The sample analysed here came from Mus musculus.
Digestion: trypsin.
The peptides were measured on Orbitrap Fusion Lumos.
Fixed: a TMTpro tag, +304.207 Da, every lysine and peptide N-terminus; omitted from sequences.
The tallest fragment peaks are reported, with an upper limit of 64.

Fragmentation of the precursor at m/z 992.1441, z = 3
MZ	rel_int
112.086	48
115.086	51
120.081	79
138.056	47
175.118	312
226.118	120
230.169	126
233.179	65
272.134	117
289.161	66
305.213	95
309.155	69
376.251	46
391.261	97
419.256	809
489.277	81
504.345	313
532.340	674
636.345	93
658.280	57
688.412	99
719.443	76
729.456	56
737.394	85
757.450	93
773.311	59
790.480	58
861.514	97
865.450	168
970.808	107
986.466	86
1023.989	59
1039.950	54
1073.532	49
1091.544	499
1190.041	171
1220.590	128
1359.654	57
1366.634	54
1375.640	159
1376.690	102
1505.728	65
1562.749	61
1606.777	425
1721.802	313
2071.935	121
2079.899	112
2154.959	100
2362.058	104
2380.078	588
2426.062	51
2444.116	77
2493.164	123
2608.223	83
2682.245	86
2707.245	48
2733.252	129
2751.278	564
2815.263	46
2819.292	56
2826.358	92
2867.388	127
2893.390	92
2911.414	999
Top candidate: NIPQM(ox)SFDDTEREPEQTFSLNR
Match probability: 99%
PTMs: oxidation on M5
Chemical formula: C120[13C]7H197N33[15N]2O45S
Monoisotopic mass: 2973.4099 Da
Explained intensity: 51%
Bond coverage: 15 of 21
Protein: PITH domain-containing protein 1 (Pithd1, Q8BWR2)
Protein positions: 110-131
Species: Mus musculus
Neutral mass: 2973.410 Da
Fragment assignments: 112.086 = immonium R-17; 120.081 = immonium F; 175.118 = y1; 226.118 = internal-PQ; 272.134 = y2-17; 289.161 = y2; 305.213 = whole tag; 391.261 = a1; 419.256 = b1; 489.277 = y4; 504.345 = a2; 532.340 = b2; 636.345 = y5; 729.456 = a4; 737.394 = y6; 757.450 = b4; 865.450 = y7; 970.808 = parent-64^3; 986.466 = parent-17^3; 1073.532 = y9-18; 1091.544 = y9; 1220.590 = y10; 1359.654 = y11-17; 1376.690 = y11; 1505.728 = y12; 1606.777 = y13; 1721.802 = y14; 2426.062 = y20-17